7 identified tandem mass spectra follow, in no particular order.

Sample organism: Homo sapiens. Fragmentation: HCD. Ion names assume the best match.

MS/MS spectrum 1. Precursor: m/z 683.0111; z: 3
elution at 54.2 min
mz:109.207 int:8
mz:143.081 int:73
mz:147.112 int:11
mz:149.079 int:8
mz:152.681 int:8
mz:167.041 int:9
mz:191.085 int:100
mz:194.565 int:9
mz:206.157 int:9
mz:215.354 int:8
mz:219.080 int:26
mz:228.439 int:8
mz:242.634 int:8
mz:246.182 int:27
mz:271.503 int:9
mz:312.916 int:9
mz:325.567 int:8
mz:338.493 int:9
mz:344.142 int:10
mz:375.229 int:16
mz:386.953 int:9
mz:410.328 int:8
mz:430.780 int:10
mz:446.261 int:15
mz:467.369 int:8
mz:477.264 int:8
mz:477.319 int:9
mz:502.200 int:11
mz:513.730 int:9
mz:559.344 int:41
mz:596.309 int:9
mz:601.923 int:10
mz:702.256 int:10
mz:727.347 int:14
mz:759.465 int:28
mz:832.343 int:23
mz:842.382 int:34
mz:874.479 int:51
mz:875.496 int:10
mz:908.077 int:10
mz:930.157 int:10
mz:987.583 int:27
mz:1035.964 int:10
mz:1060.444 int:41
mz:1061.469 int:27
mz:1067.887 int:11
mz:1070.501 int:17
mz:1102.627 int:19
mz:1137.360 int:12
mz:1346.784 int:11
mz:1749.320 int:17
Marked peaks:
  147.112 y1
  246.182 y2
  375.229 y3
  446.261 y4
  559.344 y5
  759.465 y7
  874.479 y8
  987.583 y9
  219.080 b2
  832.343 b7
  1060.444 b9
  191.085 a2
Potential peptides:
* SMDNNRNLDLDSIIAEVK (very high)
Matched intensity: 45% | Precursor neutral mass: 2046.011 Da | Residues whose order the peaks leave open: S1-M2, D3-N7, L8-D9, S12-I13

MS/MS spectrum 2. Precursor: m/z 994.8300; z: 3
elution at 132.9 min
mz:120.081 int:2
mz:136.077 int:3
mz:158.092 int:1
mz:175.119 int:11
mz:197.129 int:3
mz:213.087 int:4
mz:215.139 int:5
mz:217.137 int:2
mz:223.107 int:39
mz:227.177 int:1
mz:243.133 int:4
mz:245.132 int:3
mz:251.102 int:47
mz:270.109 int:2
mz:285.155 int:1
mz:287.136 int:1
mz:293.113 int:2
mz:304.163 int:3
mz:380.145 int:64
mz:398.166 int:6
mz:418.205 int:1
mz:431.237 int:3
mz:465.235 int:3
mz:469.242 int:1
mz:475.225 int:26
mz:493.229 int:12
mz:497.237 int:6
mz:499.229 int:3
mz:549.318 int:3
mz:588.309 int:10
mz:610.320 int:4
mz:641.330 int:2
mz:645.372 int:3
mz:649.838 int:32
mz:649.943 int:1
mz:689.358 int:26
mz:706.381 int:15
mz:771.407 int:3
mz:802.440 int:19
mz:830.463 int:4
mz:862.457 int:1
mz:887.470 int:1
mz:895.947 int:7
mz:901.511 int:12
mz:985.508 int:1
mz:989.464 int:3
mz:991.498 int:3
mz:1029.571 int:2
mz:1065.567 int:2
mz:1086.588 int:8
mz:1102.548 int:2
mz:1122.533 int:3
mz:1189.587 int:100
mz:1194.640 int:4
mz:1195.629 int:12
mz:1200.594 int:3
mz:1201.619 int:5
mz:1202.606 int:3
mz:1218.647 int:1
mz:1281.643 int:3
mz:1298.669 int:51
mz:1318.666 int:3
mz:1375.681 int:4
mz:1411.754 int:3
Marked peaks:
  175.119 y1
  304.163 y2
  418.205 y3
  475.225 y4
  588.309 y5
  689.358 y6
  802.440 y7
  901.511 y8
  1029.571 y9
  1086.588 y10
  1201.619 y11
  1298.669 y12
  649.838 y12²⁺
  1411.754 y13
  706.381 y13²⁺
  895.947 y16²⁺
  158.092 y1-NH3
  287.136 y2-NH3
  1281.643 y12-NH3
  641.330 y12-NH3²⁺
  1202.606 y22-H2O²⁺
  197.129 IT-H2O internal
  213.087 PD internal
  215.139 IT internal
  223.107 SY-CO internal
  243.133 LE internal
  251.102 SY internal
  270.109 PDG internal
  285.155 GQV internal
  293.113 YE internal
  380.145 SYE internal
  398.166 PDGQ internal
  493.229 SYEL internal
  497.237 PDGQV internal
  610.320 PDGQVI internal
  136.077 imm Y
Potential peptides:
* MATVASSSSLEKSYELPDGQVITIGNER (very high)
Matched intensity: 71% | Precursor neutral mass: 2981.468 Da | Residues whose order the peaks leave open: M1-K12, S13-E15

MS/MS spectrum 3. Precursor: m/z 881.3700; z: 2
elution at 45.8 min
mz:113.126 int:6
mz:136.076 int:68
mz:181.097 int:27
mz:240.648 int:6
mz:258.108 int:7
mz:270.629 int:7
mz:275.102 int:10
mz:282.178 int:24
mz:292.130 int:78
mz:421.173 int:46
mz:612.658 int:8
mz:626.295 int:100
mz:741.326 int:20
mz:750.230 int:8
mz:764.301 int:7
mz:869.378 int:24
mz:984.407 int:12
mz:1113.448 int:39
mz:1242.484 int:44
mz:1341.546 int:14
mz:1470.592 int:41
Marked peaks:
  626.295 y5
  741.326 y6
  869.378 y7
  984.407 y8
  1113.448 y9
  1242.484 y10
  1341.546 y11
  1470.592 y12
  292.130 b2
  421.173 b3
  275.102 b2-NH3
  136.076 imm Y
Potential peptides:
* YQEVEEDQN[+0.9840]PPC[+57.0215]PR (very high)
Matched intensity: 83% | Precursor neutral mass: 1760.725 Da | Residues whose order the peaks leave open: Y1-Q2, P10-R14

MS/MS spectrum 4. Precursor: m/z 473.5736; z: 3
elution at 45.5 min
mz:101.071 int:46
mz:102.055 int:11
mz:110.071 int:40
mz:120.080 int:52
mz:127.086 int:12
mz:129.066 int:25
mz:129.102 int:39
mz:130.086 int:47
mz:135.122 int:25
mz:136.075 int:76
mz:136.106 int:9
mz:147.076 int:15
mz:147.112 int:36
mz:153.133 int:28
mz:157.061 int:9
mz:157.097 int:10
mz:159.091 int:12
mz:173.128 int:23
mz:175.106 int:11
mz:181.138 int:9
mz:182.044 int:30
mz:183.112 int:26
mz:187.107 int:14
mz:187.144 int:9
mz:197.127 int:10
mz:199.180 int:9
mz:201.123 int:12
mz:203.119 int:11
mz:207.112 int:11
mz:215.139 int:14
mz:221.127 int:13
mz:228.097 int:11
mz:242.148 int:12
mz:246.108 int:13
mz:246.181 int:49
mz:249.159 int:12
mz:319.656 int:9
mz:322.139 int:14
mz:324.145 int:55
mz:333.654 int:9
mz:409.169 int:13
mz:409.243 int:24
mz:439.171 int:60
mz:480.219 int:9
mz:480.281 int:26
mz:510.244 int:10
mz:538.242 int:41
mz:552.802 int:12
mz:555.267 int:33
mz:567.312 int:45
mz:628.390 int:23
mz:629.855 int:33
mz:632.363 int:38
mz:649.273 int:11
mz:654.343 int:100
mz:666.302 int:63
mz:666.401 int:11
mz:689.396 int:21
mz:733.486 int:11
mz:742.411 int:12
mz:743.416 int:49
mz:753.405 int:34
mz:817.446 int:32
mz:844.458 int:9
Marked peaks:
  147.112 y1
  246.181 y2
  409.243 y3
  480.281 y4
  567.312 y5
  654.343 y6
  753.405 y7
  324.145 b2
  439.171 b3
  538.242 b4
  666.302 b5
  333.654 b5²⁺
  129.102 y1-H2O
  130.086 y1-NH3
  649.273 b5-NH3
  510.244 a4
  187.107 VS internal
  228.097 SSA-H2O internal
  246.108 SSA internal
  322.139 SAY internal
  409.169 SSAY internal
  480.219 HDVQ internal
  101.071 imm Q
  110.071 imm H
  136.075 imm Y
  159.091 imm W
Potential peptides:
* WHDVQVSSAYVK (very high)
Matched intensity: 56% | Precursor neutral mass: 1417.699 Da | Residues whose order the peaks leave open: W1-H2

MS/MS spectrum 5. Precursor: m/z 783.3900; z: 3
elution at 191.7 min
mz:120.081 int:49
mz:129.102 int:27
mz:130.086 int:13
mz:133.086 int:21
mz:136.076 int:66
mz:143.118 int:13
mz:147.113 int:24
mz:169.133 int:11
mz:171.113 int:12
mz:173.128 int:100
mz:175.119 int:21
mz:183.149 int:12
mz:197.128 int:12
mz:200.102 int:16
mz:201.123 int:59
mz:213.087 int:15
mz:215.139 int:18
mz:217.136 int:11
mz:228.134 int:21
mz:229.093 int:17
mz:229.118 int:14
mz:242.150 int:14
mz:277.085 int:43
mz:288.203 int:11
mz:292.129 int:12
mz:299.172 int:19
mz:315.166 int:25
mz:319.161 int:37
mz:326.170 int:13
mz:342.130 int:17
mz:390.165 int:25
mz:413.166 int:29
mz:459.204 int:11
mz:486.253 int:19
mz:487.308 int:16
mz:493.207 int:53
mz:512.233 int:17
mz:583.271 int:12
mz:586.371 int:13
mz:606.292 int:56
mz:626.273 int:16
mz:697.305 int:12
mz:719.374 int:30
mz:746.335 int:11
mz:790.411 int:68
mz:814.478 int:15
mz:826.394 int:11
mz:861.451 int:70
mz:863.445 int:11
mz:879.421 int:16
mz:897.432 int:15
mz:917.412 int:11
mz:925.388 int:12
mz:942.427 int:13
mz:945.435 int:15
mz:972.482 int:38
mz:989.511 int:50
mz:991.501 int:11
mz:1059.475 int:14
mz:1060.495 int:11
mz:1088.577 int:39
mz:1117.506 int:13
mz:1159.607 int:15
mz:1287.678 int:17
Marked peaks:
  861.451 y9
  989.511 y10
  1088.577 y11
  1287.678 y14
  201.123 b2
  315.166 b3
  826.394 b8
  897.432 b9
  1060.495 b10
  1117.506 b11
  972.482 y10-NH3
  486.253 y10-H2O²⁺
  879.421 b9-H2O
  173.128 a2
  200.102 GAA internal
  242.150 AVA internal
  292.129 AYG internal
  299.172 AVQ internal
  342.130 PDE internal
  413.166 PDEA internal
  512.233 PDEAV internal
  583.271 PDEAVA internal
  136.076 imm Y
Potential peptides:
* SINPDEAVAYGAAVQAAILSGDKS selected as M+1 (high)
Matched intensity: 45% | Precursor neutral mass: 2347.148 Da (M+1 peak) | Residues whose order the peaks leave open: S1-I2, P4-V8, A16-S24

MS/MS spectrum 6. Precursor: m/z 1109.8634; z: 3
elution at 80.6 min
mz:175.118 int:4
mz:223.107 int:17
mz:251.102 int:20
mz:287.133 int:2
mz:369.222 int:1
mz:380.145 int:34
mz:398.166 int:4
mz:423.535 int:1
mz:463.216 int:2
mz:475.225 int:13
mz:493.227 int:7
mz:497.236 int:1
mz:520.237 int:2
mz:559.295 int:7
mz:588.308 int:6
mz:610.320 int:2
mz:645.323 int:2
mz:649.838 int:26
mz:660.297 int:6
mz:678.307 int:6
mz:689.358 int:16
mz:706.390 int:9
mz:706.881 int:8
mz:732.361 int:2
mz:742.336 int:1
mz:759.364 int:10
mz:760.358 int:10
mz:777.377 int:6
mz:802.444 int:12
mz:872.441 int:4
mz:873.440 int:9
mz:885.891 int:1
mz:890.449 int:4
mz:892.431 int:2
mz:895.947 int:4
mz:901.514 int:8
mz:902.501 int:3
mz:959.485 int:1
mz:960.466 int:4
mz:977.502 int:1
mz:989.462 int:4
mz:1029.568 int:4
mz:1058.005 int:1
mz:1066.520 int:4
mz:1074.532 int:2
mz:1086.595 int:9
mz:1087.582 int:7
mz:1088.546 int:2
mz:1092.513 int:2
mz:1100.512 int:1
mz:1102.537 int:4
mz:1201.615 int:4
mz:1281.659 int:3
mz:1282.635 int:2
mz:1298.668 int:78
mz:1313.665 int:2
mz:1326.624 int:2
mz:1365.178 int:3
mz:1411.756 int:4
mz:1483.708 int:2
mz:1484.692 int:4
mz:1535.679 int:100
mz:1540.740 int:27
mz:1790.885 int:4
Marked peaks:
  175.118 y1
  475.225 y4
  588.308 y5
  689.358 y6
  802.444 y7
  901.514 y8
  1029.568 y9
  1086.595 y10
  1201.615 y11
  1298.668 y12
  649.838 y12²⁺
  1411.756 y13
  706.390 y13²⁺
  1790.885 y16
  895.947 y16²⁺
  287.133 y2-NH3
  1281.659 y12-NH3
  380.145 SYE internal
  398.166 PDGQ internal
  493.227 SYEL internal
  497.236 PDGQV internal
  610.320 PDGQVI internal
Potential peptides:
* ENEMATAASSSSLEKSYELPDGQVITIGNER selected as M+1 (high)
Matched intensity: 46% | Precursor neutral mass: 3326.568 Da (M+1 peak) | Residues whose order the peaks leave open: E1-K15, S16-E18, G28-E30

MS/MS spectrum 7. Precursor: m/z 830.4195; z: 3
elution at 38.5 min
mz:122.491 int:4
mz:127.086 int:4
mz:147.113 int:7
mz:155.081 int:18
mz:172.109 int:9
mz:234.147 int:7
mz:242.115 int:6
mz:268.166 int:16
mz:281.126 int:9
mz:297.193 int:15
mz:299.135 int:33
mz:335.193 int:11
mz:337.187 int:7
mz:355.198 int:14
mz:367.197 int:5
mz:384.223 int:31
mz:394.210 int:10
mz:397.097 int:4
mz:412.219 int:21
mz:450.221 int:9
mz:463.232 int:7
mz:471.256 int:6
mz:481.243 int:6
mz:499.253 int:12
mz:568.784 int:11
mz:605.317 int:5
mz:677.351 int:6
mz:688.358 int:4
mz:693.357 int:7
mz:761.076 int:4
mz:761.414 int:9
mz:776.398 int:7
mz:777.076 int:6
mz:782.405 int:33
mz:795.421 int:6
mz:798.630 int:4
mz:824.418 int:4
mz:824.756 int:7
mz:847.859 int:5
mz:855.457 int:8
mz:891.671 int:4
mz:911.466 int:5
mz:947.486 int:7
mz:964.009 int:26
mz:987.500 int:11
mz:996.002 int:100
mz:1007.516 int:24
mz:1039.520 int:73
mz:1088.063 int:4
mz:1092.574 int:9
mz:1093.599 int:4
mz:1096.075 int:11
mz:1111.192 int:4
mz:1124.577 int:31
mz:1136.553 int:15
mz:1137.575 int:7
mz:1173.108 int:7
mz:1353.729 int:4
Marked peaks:
  147.113 y1
  234.147 y2
  335.193 y3
  450.221 y4
  677.351 y6
  824.418 y7
  1039.520 y9
  1136.553 y10
  568.784 y10²⁺
  947.486 y17²⁺
  996.002 y18²⁺
  1096.075 y20²⁺
  1124.577 y21²⁺
  1173.108 y22²⁺
  782.405 y22³⁺
  242.115 b3
  299.135 b4
  412.219 b5
  499.253 b6
  964.009 y18-CH4SO²⁺
  987.500 y18-NH3²⁺
  1092.574 y21-CH4SO²⁺
  281.126 b4-H2O
  394.210 b5-H2O
  481.243 b6-H2O
  384.223 a5
  471.256 a6
  824.756 precursor-NH3³⁺
  127.086 GP-CO internal
  155.081 GP internal
  268.166 PGL internal
  355.198 PGLS internal
Potential peptides:
* SGPGLSPGM[+15.9949]VRANLPQSFQVDTSK (very high)
Matched intensity: 77% | Precursor neutral mass: 2488.237 Da | Residues whose order the peaks leave open: S1-G2, G8-L14, Q16-S17, Q19-V20